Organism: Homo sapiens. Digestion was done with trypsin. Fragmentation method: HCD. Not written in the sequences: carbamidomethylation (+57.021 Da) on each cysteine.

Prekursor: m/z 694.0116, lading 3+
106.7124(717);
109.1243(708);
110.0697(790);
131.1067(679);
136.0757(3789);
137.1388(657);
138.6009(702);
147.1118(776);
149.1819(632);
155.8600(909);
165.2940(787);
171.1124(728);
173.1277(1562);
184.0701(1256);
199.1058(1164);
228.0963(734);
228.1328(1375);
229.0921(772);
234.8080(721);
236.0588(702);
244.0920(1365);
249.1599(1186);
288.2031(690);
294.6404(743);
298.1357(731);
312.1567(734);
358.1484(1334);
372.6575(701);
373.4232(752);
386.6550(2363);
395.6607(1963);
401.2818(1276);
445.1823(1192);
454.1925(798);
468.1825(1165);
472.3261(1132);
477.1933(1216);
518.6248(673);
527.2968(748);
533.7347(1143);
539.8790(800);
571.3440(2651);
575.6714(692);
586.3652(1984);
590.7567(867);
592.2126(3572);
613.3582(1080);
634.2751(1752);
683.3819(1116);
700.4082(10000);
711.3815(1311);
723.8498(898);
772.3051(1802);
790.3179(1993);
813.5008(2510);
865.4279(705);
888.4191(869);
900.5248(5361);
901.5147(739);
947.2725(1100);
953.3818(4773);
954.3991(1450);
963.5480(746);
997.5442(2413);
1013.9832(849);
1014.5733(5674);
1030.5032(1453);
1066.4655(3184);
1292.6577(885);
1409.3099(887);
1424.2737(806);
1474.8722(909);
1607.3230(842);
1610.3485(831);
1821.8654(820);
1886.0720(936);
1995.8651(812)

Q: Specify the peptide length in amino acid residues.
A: Residue count: 18.

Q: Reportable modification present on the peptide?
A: Yes, list oxidation on M5.

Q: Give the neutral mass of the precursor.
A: By the relation M = (m/z − 1.00728) × 3, M is 2079.013 Da.

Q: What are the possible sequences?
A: GYHSM[+15.9949]PTYLNSLNNAILR
Match confidence: 99%

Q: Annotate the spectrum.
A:
110.0697,immonium H
136.0757,immonium Y
171.1124,int(PT-CO)
199.1058,int(PT)
228.1328,int(LN)
229.0921,int(NN)
288.2031,y2
358.1484,b3
386.6550,b7-H2O^2
395.6607,b7^2
401.2818,y3
445.1823,b4
468.1825,b8-H2O^2
472.3261,y4
477.1933,b8^2
533.7347,b9^2
586.3652,y5
590.7567,b10^2
592.2126,b5
634.2751,b11^2
683.3819,y6-NH3
700.4082,y6
772.3051,b7-H2O
790.3179,b7
813.5008,y7
900.5248,y8
953.3818,b8
997.5442,y9-NH3
1014.5733,y9
1066.4655,b9

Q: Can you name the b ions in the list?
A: b3, b4, b5, b7, b8, b9, b10 and b11.

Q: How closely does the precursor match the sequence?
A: From the calculated m/z, 694.0142, an error of -3.7 ppm follows.

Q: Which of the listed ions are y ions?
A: y2, y3, y4, y5, y6, y7, y8 and y9.